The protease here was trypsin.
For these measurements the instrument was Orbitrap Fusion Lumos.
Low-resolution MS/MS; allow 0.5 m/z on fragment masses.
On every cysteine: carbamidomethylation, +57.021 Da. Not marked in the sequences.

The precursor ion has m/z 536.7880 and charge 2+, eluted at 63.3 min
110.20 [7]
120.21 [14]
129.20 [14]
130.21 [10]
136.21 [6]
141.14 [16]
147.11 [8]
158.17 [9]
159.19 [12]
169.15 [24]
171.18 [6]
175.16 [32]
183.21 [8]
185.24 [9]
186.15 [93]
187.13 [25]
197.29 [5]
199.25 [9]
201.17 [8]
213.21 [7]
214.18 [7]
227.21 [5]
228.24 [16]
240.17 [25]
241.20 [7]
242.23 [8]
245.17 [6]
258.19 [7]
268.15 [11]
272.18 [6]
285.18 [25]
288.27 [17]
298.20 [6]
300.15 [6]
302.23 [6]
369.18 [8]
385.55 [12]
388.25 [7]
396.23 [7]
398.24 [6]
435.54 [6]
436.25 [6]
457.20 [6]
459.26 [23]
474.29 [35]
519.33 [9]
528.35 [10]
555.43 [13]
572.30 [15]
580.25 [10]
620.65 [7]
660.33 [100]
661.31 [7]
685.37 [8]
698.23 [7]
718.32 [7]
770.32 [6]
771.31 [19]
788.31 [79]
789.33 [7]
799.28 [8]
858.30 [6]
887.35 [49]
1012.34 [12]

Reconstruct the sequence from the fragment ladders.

Precursor neutral mass is 1071.561 Da (m/z 536.7880, charge state 2+).

y-ion ladder, read starting at the C-terminus, from H2O plus a proton (19.018):
y1 175.16: +156.14 = R
y2 288.27: +113.11 = L/I
y3 474.29: +186.02 = W
y4 660.33: +186.04 = W
y5 788.31: +127.98 = K/Q
y6 887.35: +99.04 = V
Step from the last y ion to MH+: 185.22 = a gap, perhaps A + N, or G + K/Q

The b series goes from the N-terminus, and its starting value is a proton (1.007):
b2 186.15: +185.14 = a gap, perhaps A + N, or G + K/Q
b3 285.18: +99.03 = V

Sequence with mass gaps: [185.14]V(K/Q)WWLR. Mass does not tell L from I, so L stands for either.

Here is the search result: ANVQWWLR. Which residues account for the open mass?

185.14 = AN (calculated 185.080)
Total: 1071.561 Da calculated, 1071.561 Da from the precursor.

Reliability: high
Assignments:
a2 or y1-NH3: 158.17
Imm-W: 159.19
b2-NH3: 169.15
y1: 175.16
b2: 186.15
b3-NH3: 268.15
b3: 285.18
y2: 288.27
b4-NH3: 396.23
y3-NH3: 457.20
y3: 474.29
y4: 660.33
y4 13C: 661.31
y5-NH3: 771.31
y5: 788.31
y5 13C: 789.33
y6: 887.35